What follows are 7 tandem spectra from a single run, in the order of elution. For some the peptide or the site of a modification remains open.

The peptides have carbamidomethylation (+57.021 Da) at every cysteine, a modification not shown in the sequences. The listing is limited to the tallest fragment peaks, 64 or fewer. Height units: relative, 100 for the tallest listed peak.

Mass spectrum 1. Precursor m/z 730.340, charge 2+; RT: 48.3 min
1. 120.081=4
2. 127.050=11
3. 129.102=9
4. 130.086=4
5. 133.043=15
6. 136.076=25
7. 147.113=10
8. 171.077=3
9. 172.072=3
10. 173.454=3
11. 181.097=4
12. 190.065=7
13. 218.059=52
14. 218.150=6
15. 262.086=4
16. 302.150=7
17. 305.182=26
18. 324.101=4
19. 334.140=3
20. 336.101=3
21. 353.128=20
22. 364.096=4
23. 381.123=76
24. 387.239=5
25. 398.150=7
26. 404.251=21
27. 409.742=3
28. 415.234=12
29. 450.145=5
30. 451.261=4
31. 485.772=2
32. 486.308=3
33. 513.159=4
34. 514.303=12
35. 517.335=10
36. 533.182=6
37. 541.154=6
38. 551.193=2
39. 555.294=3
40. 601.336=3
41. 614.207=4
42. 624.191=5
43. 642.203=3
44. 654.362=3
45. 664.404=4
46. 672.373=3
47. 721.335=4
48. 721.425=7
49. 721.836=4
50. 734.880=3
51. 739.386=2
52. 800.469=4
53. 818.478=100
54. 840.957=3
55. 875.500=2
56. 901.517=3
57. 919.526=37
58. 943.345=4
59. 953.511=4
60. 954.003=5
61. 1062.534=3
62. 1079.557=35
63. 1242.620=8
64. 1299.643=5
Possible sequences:
* CGYCTPGFIVSAK - 99%
Intensity explained: 86%
Backbone bonds with an ion: 12 of 12
Assigned peaks: 120.081 -> imm. F; 129.102 -> y1-H2O; 130.086 -> y1-NH3; 133.043 -> a1; 136.076 -> imm. Y; 147.113 -> y1; 190.065 -> a2; 218.059 -> b2; 218.150 -> y2; 262.086 -> internal-CT; 302.150 -> internal-PGF; 305.182 -> y3; 324.101 -> internal-YC; 353.128 -> a3; 381.123 -> b3; 404.251 -> y4; 409.742 -> y8 2+; 415.234 -> internal-PGFI; 451.261 -> y9-H2O 2+; 513.159 -> a4; 514.303 -> internal-PGFIV; 517.335 -> y5; 541.154 -> b4; 601.336 -> internal-PGFIVS; 614.207 -> a5; 624.191 -> b5-H2O; 642.203 -> b5; 664.404 -> y6; 721.335 -> parent-H2O 2+; 721.425 -> y7; 721.836 -> parent-H2O 2+ M+1; 800.469 -> y8-H2O; 818.478 -> y8; 901.517 -> y9-H2O; 919.526 -> y9; 943.345 -> b8; 1062.534 -> y10-NH3; 1079.557 -> y10; 1242.620 -> y11; 1299.643 -> y12

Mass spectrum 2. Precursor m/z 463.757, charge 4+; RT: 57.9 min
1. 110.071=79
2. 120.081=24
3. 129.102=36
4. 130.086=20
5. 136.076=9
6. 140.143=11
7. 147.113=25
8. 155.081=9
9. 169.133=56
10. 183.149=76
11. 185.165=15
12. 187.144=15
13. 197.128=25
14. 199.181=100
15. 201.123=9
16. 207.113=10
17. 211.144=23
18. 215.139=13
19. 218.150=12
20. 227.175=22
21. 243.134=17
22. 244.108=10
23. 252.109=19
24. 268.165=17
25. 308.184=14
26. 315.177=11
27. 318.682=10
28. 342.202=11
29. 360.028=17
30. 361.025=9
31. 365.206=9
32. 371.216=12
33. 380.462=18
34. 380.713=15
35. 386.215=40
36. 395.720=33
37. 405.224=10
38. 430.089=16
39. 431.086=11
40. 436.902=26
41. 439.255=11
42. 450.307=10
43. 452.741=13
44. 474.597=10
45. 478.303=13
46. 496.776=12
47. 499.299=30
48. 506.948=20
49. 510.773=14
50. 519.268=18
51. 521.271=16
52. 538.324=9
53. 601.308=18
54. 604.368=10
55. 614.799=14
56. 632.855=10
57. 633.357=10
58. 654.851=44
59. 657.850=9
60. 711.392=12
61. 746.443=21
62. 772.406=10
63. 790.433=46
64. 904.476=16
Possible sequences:
* PVLEVIHEGHHSSVLAK - 99%
Intensity explained: 26%
Backbone bonds with an ion: 8 of 16
Assigned peaks: 110.071 -> imm. H; 129.102 -> y1-H2O; 130.086 -> y1-NH3; 147.113 -> y1; 169.133 -> a2; 197.128 -> b2; 201.123 -> y2-NH3; 218.150 -> y2; 342.202 -> internal-VLE; 371.216 -> y7 2+; 439.255 -> b4; 538.324 -> b5; 601.308 -> y11 2+; 604.368 -> y6; 657.850 -> y12 2+

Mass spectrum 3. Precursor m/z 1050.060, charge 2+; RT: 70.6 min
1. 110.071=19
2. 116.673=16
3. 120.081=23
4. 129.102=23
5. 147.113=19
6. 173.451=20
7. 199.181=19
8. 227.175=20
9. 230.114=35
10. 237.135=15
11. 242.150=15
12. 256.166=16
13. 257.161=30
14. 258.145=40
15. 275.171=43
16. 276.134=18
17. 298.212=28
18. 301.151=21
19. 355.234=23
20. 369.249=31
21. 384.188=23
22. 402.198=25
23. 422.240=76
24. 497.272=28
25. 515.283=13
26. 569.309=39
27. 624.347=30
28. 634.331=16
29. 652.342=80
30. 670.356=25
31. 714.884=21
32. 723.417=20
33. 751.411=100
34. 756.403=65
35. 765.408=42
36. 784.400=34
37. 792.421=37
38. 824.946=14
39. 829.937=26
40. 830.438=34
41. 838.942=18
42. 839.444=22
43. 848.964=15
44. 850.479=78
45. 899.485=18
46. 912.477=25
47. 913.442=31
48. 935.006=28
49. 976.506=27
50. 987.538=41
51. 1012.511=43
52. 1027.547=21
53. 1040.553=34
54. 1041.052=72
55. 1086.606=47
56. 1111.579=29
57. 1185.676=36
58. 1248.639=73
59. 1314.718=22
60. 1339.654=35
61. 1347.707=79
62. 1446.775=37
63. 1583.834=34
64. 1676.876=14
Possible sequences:
* TQATLHVVHVVENTFFQK picked at isotope +1 - 99%
Intensity explained: 88%
Backbone bonds with an ion: 16 of 17
Assigned peaks: 110.071 -> imm. H; 120.081 -> imm. F; 129.102 -> y1-H2O; 147.113 -> y1; 230.114 -> b2; 237.135 -> internal-HV; 257.161 -> y2-H2O; 258.145 -> y2-NH3; 275.171 -> y2; 276.134 -> internal-FQ; 301.151 -> b3; 384.188 -> b4-H2O; 402.198 -> b4; 422.240 -> y3; 497.272 -> b5-H2O; 515.283 -> b5; 569.309 -> y4; 624.347 -> a6; 634.331 -> b6-H2O; 652.342 -> b6; 670.356 -> y5; 714.884 -> b13 2+; 723.417 -> a7; 751.411 -> b7; 756.403 -> b14-H2O 2+; 765.408 -> b14 2+; 784.400 -> y6; 792.421 -> y13 2+; 829.937 -> b15-H2O 2+; 830.438 -> b15-H2O 2+ M+1; 838.942 -> b15 2+; 839.444 -> b15 2+ M+1; 848.964 -> y14 2+; 850.479 -> b8; 899.485 -> y15 2+; 912.477 -> b16 2+; 913.442 -> y7; 935.006 -> y16 2+; 976.506 -> b17 2+; 987.538 -> b9; 1012.511 -> y8; 1040.553 -> parent-H2O 2+; 1041.052 -> parent-NH3 2+; 1086.606 -> b10; 1111.579 -> y9; 1185.676 -> b11; 1248.639 -> y10; 1314.718 -> b12; 1347.707 -> y11; 1446.775 -> y12; 1583.834 -> y13; 1676.876 -> b15

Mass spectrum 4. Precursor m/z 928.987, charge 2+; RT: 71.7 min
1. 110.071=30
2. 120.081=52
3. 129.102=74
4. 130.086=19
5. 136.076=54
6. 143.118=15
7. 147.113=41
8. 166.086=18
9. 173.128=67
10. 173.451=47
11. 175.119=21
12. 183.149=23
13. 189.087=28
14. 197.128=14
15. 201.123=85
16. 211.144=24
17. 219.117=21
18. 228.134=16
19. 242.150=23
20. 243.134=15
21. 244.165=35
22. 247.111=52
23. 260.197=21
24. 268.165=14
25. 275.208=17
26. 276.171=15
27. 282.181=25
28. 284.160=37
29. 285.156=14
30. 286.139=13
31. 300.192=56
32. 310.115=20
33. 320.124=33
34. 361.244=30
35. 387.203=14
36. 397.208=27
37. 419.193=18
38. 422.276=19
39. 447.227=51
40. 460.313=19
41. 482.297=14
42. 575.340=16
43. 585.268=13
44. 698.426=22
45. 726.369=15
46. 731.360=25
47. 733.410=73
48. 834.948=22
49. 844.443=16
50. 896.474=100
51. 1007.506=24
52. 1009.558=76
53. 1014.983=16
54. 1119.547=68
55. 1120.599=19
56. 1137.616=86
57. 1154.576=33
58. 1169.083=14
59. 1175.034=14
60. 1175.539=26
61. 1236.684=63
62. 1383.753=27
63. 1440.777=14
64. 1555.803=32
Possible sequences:
* STLN[Deamidated]GFVQLYGTDVTLK - 90%
Intensity explained: 57%
Backbone bonds with an ion: 14 of 16
Assigned peaks: 120.081 -> imm. F; 129.102 -> y1-H2O; 130.086 -> y1-NH3; 136.076 -> imm. Y; 147.113 -> y1; 173.128 -> internal-VT-CO; 189.087 -> b2; 201.123 -> internal-VT; 228.134 -> internal-VQ; 242.150 -> internal-QL; 260.197 -> y2; 284.160 -> b3-H2O; 286.139 -> internal-LN[Deamidated]G; 320.124 -> internal-N[Deamidated]GF; 361.244 -> y3; 419.193 -> internal-N[Deamidated]GFV; 460.313 -> y4; 575.340 -> y5; 733.410 -> y7; 834.948 -> y15 2+; 896.474 -> y8; 1009.558 -> y9; 1120.599 -> y10-NH3; 1137.616 -> y10; 1236.684 -> y11; 1383.753 -> y12; 1440.777 -> y13; 1555.803 -> y14

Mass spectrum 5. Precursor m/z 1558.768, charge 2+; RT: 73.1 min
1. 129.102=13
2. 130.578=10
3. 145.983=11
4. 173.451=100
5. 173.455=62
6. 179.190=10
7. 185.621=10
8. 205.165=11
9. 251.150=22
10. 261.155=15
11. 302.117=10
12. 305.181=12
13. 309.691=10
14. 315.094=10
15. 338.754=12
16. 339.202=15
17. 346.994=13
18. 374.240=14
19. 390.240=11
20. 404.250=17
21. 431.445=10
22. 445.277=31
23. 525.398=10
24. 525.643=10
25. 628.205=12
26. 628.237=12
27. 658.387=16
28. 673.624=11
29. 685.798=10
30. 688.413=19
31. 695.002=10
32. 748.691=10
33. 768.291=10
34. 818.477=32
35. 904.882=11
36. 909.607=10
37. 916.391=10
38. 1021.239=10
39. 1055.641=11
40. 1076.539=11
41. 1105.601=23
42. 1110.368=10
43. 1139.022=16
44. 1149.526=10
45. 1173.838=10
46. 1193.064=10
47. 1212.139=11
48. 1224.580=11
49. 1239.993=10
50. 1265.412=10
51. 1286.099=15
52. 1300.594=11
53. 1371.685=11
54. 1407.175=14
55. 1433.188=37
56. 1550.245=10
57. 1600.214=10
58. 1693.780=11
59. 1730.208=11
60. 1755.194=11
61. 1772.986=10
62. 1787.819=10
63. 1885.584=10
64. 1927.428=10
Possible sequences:
* LHPLQVSWMVHGAAQ[Deamidated]CGYCTPGFIVSAK picked at isotope +1 - 40%
* LHPLQVSWMVHGAAQCGYCTPGFIVSAK picked at isotope +2 - 20%
Assigned peaks (best match): 129.102 -> y1-H2O; 251.150 -> b2; 305.181 -> y3; 404.250 -> y4; 688.413 -> b6; 818.477 -> y8; 1149.526 -> b20 2+; 1433.188 -> y26 2+; 1787.819 -> y17

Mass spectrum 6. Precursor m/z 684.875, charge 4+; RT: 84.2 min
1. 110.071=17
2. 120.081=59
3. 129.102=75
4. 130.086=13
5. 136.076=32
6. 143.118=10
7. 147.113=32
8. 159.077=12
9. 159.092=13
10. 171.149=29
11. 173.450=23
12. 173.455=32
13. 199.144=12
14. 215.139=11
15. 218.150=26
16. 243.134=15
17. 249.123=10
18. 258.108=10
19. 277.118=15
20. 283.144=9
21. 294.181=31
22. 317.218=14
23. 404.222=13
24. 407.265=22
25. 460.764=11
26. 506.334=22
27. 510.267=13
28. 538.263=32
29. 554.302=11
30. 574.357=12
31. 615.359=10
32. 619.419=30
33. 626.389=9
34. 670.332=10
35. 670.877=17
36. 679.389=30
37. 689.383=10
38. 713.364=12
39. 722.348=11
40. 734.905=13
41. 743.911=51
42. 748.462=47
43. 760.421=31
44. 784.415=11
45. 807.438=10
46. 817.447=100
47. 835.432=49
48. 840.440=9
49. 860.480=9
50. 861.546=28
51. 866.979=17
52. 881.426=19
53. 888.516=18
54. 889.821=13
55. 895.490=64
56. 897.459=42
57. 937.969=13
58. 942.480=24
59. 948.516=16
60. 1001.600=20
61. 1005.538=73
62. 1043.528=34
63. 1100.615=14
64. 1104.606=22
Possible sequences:
* VVKEGLYNDWDNKEALLELVLFK picked at isotope +1 - 90%
Intensity explained: 32%
Backbone bonds with an ion: 10 of 22
Assigned peaks: 120.081 -> imm. F; 129.102 -> y1-H2O; 130.086 -> y1-NH3; 136.076 -> imm. Y; 147.113 -> y1; 159.092 -> imm. W; 171.149 -> a2; 199.144 -> b2; 294.181 -> y2; 407.265 -> y3; 506.334 -> y4; 619.419 -> y5; 626.389 -> b6; 748.462 -> y6; 861.546 -> y7; 881.426 -> b15 2+; 937.969 -> b16 2+

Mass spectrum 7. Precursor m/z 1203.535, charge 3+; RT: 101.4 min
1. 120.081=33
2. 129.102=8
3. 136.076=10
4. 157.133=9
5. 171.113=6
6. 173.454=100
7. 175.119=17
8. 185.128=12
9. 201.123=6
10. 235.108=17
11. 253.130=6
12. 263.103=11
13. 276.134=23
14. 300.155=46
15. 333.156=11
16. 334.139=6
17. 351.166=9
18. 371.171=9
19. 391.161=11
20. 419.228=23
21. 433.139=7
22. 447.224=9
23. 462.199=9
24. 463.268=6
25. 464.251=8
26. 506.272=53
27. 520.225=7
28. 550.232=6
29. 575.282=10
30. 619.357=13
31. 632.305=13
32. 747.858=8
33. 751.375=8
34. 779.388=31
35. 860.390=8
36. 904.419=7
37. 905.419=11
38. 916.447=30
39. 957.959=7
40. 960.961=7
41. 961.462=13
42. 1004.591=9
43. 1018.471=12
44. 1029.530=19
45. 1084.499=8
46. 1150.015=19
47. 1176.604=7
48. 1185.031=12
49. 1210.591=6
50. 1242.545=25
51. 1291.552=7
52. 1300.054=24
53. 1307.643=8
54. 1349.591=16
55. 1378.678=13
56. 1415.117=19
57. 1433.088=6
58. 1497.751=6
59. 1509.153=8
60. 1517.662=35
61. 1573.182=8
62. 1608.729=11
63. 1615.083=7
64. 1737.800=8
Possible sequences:
* IADFQGFMVDDAMMDLAQDDAMFLHCLPAYR picked at isotope +1 - 99%
Intensity explained: 65%
Backbone bonds with an ion: 22 of 30
Assigned peaks: 120.081 -> imm. F; 136.076 -> imm. Y; 157.133 -> a2; 175.119 -> y1; 185.128 -> b2; 235.108 -> internal-AY; 263.103 -> internal-DF; 276.134 -> internal-FQ; 300.155 -> b3; 333.156 -> internal-FQG; 334.139 -> internal-ADF; 391.161 -> internal-DFQ; 419.228 -> a4; 433.139 -> internal-DDAM; 447.224 -> b4; 462.199 -> internal-ADFQ; 506.272 -> y4; 575.282 -> b5; 619.357 -> y5; 632.305 -> b6; 779.388 -> y6; 860.390 -> y14-NH3 2+; 904.419 -> y15 2+; 916.447 -> y7; 960.961 -> y16 2+; 961.462 -> y16 2+ M+1; 1018.471 -> y17 2+; 1029.530 -> y8; 1176.604 -> y9; 1185.031 -> y20 2+; 1242.545 -> y21 2+; 1291.552 -> y22-NH3 2+; 1300.054 -> y22 2+; 1307.643 -> y10; 1349.591 -> y23 2+; 1378.678 -> y11; 1415.117 -> b25 2+; 1608.729 -> y13

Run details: The study's record names Sulfurospirillum multivorans and Sulfurospirillum cavolei NBRC 109482. Experimental condition: material: cells; extract: crude extract, short SDS gel cleanup. The protease here was trypsin. Fragmentation was carried out by HCD, with Orbitrap Fusion as the instrument.